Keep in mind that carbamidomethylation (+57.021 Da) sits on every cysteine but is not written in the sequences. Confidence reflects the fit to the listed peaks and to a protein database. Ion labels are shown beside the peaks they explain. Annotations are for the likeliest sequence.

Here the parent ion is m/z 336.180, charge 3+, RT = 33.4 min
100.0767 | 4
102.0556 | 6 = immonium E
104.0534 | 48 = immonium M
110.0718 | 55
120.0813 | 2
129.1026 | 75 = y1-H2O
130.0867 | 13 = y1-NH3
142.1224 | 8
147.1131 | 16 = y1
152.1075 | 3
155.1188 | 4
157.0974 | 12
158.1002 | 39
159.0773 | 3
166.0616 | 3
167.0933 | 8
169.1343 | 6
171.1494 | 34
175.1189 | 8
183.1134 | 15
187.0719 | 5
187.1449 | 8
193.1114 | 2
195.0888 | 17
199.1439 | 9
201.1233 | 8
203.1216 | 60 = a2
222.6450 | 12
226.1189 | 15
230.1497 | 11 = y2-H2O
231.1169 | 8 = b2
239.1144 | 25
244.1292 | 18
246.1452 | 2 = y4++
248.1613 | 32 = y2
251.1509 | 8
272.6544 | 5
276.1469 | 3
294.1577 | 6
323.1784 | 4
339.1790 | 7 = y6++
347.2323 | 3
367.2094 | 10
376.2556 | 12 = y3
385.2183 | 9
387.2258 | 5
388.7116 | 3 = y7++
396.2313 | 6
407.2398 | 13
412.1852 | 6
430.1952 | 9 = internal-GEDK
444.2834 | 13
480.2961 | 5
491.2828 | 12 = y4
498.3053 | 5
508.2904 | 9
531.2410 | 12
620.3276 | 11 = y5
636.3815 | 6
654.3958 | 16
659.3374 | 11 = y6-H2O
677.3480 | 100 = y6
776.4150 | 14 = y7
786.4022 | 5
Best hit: MVVGEDKTK
Assignment confidence: 99%
Monoisotopic mass: 1005.5165 Da
Share of listed intensity explained: 49%
Protein: Phosphatidate cytidylyltransferase, mitochondrial (TAMM41, Q96BW9)
Protein's organism: Homo sapiens
Precursor neutral mass: 1005.518 Da
Stretches of unproven order: M1-V2

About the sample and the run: The specimen is from Homo sapiens. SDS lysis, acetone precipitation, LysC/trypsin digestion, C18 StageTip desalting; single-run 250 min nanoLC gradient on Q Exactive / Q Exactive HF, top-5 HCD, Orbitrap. Experimental condition: material: cell line; strain: PEO1. The peptides come from proteins digested with trypsin. Frag. method: HCD.